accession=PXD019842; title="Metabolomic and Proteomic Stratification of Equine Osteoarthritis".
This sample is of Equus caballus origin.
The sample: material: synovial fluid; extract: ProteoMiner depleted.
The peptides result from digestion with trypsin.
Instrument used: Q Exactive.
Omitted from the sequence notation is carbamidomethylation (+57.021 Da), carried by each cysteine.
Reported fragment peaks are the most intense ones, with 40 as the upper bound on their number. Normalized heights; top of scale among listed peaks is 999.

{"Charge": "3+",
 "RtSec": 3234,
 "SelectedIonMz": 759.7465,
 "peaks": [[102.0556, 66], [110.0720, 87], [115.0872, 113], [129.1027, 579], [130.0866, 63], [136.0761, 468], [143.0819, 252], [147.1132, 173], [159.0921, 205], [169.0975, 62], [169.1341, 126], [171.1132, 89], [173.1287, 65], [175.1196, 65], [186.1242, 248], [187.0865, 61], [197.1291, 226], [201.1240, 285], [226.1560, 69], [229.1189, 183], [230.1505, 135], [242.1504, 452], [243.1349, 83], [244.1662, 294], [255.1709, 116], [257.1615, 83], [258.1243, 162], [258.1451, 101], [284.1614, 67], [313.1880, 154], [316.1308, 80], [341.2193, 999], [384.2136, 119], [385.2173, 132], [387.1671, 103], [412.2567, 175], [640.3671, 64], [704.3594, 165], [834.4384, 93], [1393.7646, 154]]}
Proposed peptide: AAVAWEAGKPVSIEEVEVAPPK (90%)
Modified residues: none
Calculated monoisotopic mass: 2276.2052 Da
Precursor mass error: +5.5 ppm
Share of listed intensity explained: 79%
Bond coverage: 9 of 21
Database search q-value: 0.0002
Neutral mass: 2276.218 Da
Residues the ladder does not order: W5-K9, P10-V16, E17-V18
Identified fragments:
102.06 → immonium E
115.09 → a2
129.10 → y1-H2O
130.09 → y1-NH3
143.08 → b2
147.11 → y1
159.09 → immonium W
169.10 → internal AP
169.13 → internal PV-CO
171.11 → y3++
173.13 → internal SI-CO
186.12 → internal GK
197.13 → internal PV
201.12 → internal SI
226.16 → y2-H2O
229.12 → internal EV
242.15 → b3
243.13 → internal IE
244.17 → y2
257.16 → internal AGK
258.12 → internal AW
284.16 → internal PVS
313.19 → b4
316.13 → internal WE
341.22 → y3
387.17 → internal AWE
412.26 → y4
640.37 → y6
1393.76 → y13